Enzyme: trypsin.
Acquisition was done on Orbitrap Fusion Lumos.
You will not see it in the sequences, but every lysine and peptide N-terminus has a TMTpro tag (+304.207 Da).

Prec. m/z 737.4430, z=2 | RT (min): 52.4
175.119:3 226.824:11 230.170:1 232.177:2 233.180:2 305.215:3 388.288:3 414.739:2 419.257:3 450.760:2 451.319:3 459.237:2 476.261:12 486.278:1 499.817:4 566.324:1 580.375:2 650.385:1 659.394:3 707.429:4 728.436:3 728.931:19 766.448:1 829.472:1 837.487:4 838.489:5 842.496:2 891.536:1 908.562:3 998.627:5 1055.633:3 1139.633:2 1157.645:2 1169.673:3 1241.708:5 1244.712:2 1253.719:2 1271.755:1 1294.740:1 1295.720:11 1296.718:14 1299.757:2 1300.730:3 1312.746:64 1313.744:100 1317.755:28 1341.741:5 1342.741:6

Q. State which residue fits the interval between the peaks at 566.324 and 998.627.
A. Here the gap is 432.303, a match for lysine (K) with a TMTpro tag with its residue mass of 432.302.

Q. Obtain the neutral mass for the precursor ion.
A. With 1.00728 as the proton mass, (m/z − 1.00728) × 2 = 1472.871 Da.

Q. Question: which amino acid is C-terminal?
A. Arginine, R.

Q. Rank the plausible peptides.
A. NFKPGFR (strong)

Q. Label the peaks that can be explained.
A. {"y1+": 175.119, "tag ion": 305.215, "b1+": 419.257, "y4-NH3+": 459.237, "y4+": 476.261, "b2+": 566.324, "b6++": 650.385, "p-H2O++": 728.436, "p-NH3++": 728.931, "y5-NH3+": 891.536, "y5+": 908.562, "b3+": 998.627, "y6+": 1055.633, "b6+": 1299.757}

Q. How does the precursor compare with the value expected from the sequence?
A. Computed m/z 737.4447, giving -2.4 ppm error.